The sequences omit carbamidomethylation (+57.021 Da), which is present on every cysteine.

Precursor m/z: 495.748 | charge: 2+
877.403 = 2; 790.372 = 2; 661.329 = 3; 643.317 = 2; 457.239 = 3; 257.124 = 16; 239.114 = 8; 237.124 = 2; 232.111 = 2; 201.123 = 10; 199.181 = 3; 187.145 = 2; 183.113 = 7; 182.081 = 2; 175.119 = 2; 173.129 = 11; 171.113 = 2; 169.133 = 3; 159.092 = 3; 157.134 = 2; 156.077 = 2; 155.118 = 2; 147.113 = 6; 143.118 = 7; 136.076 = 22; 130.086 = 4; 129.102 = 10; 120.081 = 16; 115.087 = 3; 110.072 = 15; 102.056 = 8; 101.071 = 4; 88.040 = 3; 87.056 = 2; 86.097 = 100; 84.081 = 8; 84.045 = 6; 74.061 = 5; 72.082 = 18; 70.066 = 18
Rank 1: LSEGFSIHT
Estimated confidence: very high
Calculated monoisotopic mass: 989.4818 Da | Share of listed intensity explained: 62% | Neutral mass: 989.481 Da | Residues the ladder does not order: G4-F5, S6-I7, H8-T9
Ion assignments:
877.403 = 2 "y_8"; 790.372 = 2 "y_7"; 661.329 = 3 "y_6"; 643.317 = 2 "y_6-H2O"; 457.239 = 3 "y_4"; 257.124 = 16 "y_2"; 239.114 = 8 "y_2-H2O"; 237.124 = 2 "?"; 232.111 = 2 "?"; 201.123 = 10 "b_2"; 199.181 = 3 "?"; 187.145 = 2 "?"; 183.113 = 7 "b_2-H2O"; 182.081 = 2 "?"; 175.119 = 2 "?"; 173.129 = 11 "a_2"; 171.113 = 2 "?"; 169.133 = 3 "?"; 159.092 = 3 "?"; 157.134 = 2 "?"; 156.077 = 2 "?"; 155.118 = 2 "?"; 147.113 = 6 "?"; 143.118 = 7 "?"; 136.076 = 22 "?"; 130.086 = 4 "?"; 129.102 = 10 "?"; 120.081 = 16 "imm F"; 115.087 = 3 "?"; 110.072 = 15 "imm H"; 102.056 = 8 "y_1-H2O"; 101.071 = 4 "?"; 88.040 = 3 "?"; 87.056 = 2 "?"; 86.097 = 100 "imm L/I"; 84.081 = 8 "?"; 84.045 = 6 "imm E-H2O"; 74.061 = 5 "imm T"; 72.082 = 18 "?"; 70.066 = 18 "?"

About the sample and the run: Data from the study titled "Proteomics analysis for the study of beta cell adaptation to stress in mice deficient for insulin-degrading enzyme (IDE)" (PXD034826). The biological source of the sample is Mus musculus. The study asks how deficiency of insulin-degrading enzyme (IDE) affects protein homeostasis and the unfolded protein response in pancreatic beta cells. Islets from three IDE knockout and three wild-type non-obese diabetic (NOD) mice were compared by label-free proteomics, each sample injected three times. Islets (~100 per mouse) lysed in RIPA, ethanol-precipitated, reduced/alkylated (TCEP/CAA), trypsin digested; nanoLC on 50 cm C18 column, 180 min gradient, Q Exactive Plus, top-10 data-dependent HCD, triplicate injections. Sample conditions: strain: NOD; material: pancreatic islets. The proteins were cleaved with trypsin. Fragment m/z values are singly charged equivalents where a charge could be assigned, and as recorded otherwise.